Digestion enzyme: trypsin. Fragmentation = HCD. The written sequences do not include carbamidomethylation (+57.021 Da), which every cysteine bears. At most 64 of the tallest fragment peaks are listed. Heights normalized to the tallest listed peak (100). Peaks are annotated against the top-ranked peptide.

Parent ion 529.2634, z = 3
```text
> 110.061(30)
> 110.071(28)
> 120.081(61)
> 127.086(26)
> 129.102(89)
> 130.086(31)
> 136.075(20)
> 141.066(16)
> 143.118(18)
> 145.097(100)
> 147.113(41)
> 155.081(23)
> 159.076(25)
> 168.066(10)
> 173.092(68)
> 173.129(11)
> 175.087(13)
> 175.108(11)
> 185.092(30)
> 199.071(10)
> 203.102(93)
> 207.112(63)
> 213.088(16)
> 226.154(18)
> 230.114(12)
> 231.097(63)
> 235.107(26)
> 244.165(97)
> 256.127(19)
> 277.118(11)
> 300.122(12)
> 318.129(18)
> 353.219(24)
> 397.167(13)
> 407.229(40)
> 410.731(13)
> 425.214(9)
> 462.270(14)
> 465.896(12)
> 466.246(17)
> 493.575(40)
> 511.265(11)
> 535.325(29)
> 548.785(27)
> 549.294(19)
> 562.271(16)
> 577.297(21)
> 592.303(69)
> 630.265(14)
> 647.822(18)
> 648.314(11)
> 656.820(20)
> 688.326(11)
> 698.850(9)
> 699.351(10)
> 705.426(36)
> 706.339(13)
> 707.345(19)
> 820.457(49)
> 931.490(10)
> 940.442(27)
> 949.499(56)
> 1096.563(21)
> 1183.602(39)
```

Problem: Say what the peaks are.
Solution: {"147.113": "y1+ +K", "244.165": "y2+ +P", "407.229": "y3+ +Y", "535.325": "y4+ +K", "705.426": "y6+ +GL", "353.219": "y6++", "820.457": "y7+ +D", "410.731": "y7++", "949.499": "y8+ +E", "1096.563": "y9+ +F", "548.785": "y9++", "1183.602": "y10+ +S", "592.303": "y10++", "656.820": "y11++ +E", "707.345": "y12++ +T", "173.092": "b2+ +AT", "129.102": "y1-H2O+", "130.086": "y1-NH3+", "226.154": "y2-H2O+", "931.490": "y8-H2O+", "466.246": "y8-H2O++", "647.822": "y11-H2O++", "648.314": "y11-NH3++", "155.081": "b2-H2O+", "256.127": "b3-H2O+", "145.097": "a2+", "175.108": "int(TT-CO)", "185.092": "int(TT-H2O)", "203.102": "int(TT)", "207.112": "int(SF-CO)", "213.088": "int(TE-H2O)", "231.097": "int(TE)", "235.107": "int(SF)", "277.118": "int(FE)", "318.129": "int(TES)", "462.270": "int(GLKY)", "120.081": "imm F", "136.075": "imm Y"}

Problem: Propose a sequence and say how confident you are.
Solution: ATTESFEDGLKYPK (confidence 0.99)

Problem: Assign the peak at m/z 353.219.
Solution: m/z 353.219 is y6++: the last 6 residues (GLKYPK), charge 2+.

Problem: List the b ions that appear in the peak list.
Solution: b2.